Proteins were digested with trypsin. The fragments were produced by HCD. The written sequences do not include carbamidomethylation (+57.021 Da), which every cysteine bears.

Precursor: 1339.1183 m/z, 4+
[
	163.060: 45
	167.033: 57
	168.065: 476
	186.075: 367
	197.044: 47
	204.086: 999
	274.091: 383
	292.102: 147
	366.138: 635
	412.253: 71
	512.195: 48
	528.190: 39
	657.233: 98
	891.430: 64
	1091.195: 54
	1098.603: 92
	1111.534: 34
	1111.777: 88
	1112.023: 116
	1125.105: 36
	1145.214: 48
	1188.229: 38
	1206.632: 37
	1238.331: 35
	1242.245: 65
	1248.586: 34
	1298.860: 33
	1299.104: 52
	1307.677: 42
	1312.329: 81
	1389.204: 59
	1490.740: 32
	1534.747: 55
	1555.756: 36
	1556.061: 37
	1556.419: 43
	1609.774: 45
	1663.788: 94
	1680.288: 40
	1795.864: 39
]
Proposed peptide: no peptide assigned